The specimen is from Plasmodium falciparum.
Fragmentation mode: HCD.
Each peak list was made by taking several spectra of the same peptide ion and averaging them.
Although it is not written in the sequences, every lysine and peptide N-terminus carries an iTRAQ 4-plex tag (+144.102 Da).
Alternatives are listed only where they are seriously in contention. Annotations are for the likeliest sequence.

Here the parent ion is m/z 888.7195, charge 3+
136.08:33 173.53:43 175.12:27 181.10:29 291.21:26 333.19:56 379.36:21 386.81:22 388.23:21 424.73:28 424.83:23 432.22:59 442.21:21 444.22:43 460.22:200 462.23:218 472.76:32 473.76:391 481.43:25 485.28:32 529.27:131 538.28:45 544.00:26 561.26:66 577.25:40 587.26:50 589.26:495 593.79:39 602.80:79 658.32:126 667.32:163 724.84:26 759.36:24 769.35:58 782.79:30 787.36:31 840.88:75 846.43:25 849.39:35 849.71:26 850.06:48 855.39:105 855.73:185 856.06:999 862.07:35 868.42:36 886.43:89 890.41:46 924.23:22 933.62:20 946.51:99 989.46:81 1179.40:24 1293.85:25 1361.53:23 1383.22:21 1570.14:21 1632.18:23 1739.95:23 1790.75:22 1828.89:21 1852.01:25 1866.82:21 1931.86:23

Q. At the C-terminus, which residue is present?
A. Arginine, written R.

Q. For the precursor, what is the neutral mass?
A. Taking the proton mass 1.00728 off the m/z and then multiplying by 3 gives 2663.137 Da.

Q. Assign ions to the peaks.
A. 175.12 = y1 +R, 333.19 = y3 +SA, 462.23 = y4 +E, 577.25 = y5 +D, 946.51 = y7 +PK, 473.76 = y7(2+), 538.28 = y8(2+) +E, 602.80 = y9(2+) +E, 667.32 = y10(2+) +E, 724.84 = y11(2+) +D, 460.22 = b3 +EGE, 589.26 = b4 +E, 787.36 = b6 +PT, 886.43 = b7 +V, 444.22 = y4-H2O, 529.27 = y8-H2O(2+), 593.79 = y9-H2O(2+), 658.32 = y10-H2O(2+), 840.88 = y13-H3PO4(2+), 890.41 = y14-H3PO4(2+), 989.46 = y16-H3PO4(2+), 442.21 = b3-H2O, 769.35 = b6-H2O, 868.42 = b7-H2O, 432.22 = a3, 561.26 = a4, 759.36 = a6, 856.06 = p-H3PO4(3+), 388.23 = int KD, 485.28 = int PKD, 136.08 = Imm-Y

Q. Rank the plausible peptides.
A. EGEEPTVYS(ph)DEEEPKDESAR (confidence 99%)

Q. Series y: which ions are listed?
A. y1, y3, y4, y5, y7, y8, y9, y10 and y11.

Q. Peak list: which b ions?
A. b3, b4, b6 and b7.